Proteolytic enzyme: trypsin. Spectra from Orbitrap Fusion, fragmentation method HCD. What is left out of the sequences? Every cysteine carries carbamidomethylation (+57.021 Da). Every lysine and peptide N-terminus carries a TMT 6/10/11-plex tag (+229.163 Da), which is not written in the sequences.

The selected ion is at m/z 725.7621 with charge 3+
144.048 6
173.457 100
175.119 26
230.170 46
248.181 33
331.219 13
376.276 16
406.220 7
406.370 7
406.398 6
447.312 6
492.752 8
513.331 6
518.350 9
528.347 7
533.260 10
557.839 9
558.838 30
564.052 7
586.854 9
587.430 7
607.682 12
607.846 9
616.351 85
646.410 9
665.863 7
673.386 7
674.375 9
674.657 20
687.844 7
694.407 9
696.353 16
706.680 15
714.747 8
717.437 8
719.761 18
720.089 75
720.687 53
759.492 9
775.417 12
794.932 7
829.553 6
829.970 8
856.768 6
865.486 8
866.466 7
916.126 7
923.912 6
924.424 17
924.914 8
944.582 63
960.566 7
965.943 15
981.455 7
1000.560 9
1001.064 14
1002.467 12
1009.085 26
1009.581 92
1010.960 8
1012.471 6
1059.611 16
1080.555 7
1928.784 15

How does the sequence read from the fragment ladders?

The precursor at m/z 725.7621 with charge 3+ has a neutral mass of 2174.264 Da.

y-ion series, C-terminus onward, starting at 19.018 (water plus a proton):
y1 376.276: +357.258 = K(+229.16)
y2 447.312: +71.036 = A
y3 518.350: +71.038 = A
y4 646.410: +128.060 = Q
y5 759.492: +113.082 = L/I
y7 960.566: +201.074 = perhaps N + S (order unknown)
From the last y ion to the intact peptide (MH+): 1214.71 = a gap (residues unknown)

b series, read from the N-terminus, starting from a proton (1.007):
b1 587.430: +586.423 = K(+229.16) with the terminal +229.16
b3 829.553: +242.123 = perhaps E + L/I (order unknown)
b4 944.582: +115.029 = D
b5 1059.611: +115.029 = D

From b 1059.611, y 960.566 and the neutral mass: 156.10 = R

Result: K[242.123]DDR[201.074]LQAAK, incomplete where a mass is shown. Read L as L or I.

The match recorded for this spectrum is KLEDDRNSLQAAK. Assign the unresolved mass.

242.123: LE, 242.127 by calculation
201.074: NS, 201.075 by calculation
The peptide's calculated mass is 2174.263 Da.

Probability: 0.99
Annotated peaks:
mz,ion
230.170,whole tag
376.276,y1+
447.312,y2+
518.350,y3+
558.838,y8++
587.430,b1+
616.351,y9++
646.410,y4+
719.761,prec-H2O+++
720.089,prec-NH3+++
759.492,y5+
794.932,y12++
829.553,b3+
944.582,b4+
960.566,y7+
1059.611,b5+